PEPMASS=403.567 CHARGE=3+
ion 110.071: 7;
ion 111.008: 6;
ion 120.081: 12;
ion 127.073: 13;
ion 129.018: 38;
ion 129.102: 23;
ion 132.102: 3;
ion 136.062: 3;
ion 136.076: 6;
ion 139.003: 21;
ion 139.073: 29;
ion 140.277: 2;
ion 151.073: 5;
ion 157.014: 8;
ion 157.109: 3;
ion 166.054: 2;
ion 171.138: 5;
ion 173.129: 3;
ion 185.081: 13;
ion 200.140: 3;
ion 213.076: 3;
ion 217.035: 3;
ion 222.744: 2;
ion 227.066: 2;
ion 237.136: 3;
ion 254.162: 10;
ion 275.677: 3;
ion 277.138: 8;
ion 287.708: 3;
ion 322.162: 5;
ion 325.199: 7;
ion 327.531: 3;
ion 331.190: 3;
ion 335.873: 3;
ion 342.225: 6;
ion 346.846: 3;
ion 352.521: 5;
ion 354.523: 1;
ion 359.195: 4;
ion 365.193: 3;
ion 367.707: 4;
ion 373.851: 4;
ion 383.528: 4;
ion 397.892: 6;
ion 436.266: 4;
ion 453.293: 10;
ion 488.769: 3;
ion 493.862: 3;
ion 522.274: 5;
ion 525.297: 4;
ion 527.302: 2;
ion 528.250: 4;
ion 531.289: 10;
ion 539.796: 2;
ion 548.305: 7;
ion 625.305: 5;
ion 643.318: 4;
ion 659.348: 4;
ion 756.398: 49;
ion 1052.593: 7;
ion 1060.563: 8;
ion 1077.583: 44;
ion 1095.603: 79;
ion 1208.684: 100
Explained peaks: y(1) +L 132.102, y(4) +RQD 531.289, y(5) +Q 659.348, y(6) +P 756.398, y(9) +PAK 1052.593, b(2) +RP 254.162, b(3) +A 325.199, b(4) +K 453.293, b(5)++ +P 275.677, b(9) 1077.583, b(2)-NH3 237.136, b(4)-NH3 436.266, b(6)-NH3++ 331.190, b(9)-NH3 1060.563, prec-NH3+++ 397.892, prec 1208.684, internal QRQD 528.250, internal PQRQD 625.305
Interpretation: RPAKPQRQDL
Probability correct: 0.99
Modifications: none | Elemental formula: C51H89N19O15 | Calculated monoisotopic mass: 1207.6786 Da | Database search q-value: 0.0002 | Precursor neutral mass: 1207.679 Da

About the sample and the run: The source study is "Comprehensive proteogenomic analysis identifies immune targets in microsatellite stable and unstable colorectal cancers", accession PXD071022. The sample analysed here came from Homo sapiens. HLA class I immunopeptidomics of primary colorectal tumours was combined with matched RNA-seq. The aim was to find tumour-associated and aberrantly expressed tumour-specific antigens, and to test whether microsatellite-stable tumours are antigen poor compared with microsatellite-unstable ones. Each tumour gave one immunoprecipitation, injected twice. Experimental condition: material: primary tumor tissue (colon); clinical group: colorectal adenocarcinoma; extract: HLA class I peptides (W6/32 immunoprecipitation). Note that the peptides were measured with no protease digestion. Run on Orbitrap Ascend.